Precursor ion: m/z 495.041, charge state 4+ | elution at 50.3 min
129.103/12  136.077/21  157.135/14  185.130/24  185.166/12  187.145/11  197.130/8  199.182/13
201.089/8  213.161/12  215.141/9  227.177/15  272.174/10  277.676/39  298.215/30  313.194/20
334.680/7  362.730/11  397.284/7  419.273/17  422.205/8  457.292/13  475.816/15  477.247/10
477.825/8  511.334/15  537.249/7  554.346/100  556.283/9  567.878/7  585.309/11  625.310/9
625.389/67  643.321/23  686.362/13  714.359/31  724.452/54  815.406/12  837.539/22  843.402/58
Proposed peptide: AGRDVGSAELALLVAPGKPR (high)
PTMs: none
Elemental formula: C86H149N27O26
Backbone bonds with an ion: 12 of 19
Protein match: Zinc finger protein 488 (ZNF488, Q96MN9)
Neutral mass: 1976.135 Da
Order taken from the database: A1-G6, G17-K18, P19-R20
Peak identities:
129.103/12[unassigned]  136.077/21[unassigned]  157.135/14[internal LA-CO]  185.130/24[internal LA]  185.166/12[internal LV-CO]  187.145/11[unassigned]  197.130/8[unassigned]  199.182/13[internal LL-CO]
201.089/8[internal AE]  213.161/12[internal LV]  215.141/9[unassigned]  227.177/15[internal LL]  272.174/10[y2]  277.676/39[y5^2]  298.215/30[internal LAL]  313.194/20[y6^2]
334.680/7[unassigned]  362.730/11[y7^2]  397.284/7[internal ALLV]  419.273/17[y8^2]  422.205/8[b9^2]  457.292/13[y4]  475.816/15[y9^2]  477.247/10[unassigned]
477.825/8[unassigned]  511.334/15[y10^2]  537.249/7[unassigned]  554.346/100[y5]  556.283/9[b6]  567.878/7[y11^2]  585.309/11[unassigned]  625.310/9[b7-H2O]
625.389/67[y6]  643.321/23[b7]  686.362/13[a8]  714.359/31[b8]  724.452/54[y7]  815.406/12[a9]  837.539/22[y8]  843.402/58[b9]

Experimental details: The sample derives from Homo sapiens. Proteolysis: trypsin. The peptide ions were fragmented by HCD.